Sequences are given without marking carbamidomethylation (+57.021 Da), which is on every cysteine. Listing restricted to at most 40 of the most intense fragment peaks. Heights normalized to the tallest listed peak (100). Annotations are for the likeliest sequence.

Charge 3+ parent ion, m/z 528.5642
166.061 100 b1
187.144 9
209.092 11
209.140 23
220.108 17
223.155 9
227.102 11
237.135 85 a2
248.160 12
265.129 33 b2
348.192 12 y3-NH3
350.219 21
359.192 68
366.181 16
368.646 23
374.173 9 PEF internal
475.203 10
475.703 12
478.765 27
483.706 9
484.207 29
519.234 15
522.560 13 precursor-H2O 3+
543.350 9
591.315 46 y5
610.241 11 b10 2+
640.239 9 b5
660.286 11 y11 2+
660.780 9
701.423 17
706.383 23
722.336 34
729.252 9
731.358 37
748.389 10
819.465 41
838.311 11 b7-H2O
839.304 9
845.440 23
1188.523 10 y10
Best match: [Formyl]-HVMEDSEHPEFAK
Conf.: probable
Formula: C68H98N18O24S
Error: -0.9 ppm
Explained intensity: 39%
Bonds covered: 6 of 12
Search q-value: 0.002
Protein: 3-isopropylmalate dehydratase small subunit (leuD, O67399)
Location: 38-50
Taxon: Aquifex aeolicus
Neutral mass: 1582.671 Da
Order not fixed by the main ion series: E4-D5, S6-H8, P9-E10, F11-K13

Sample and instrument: Organism(s): Aquifex aeolicus. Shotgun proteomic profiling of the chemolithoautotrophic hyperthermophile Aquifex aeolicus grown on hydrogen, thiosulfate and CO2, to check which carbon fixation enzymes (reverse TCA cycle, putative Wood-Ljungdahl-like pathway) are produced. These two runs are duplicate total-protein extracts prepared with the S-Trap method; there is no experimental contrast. Conditions of this sample: strain: VF5; material: cells; medium: SME mineral medium with thiosulfate under H2/CO2; time: late exponential phase; extract: total protein extract (5% SDS), S-Trap digestion. Peptides were generated by digestion with trypsin. Spectra were acquired by HCD fragmentation; the instrument was Q Exactive.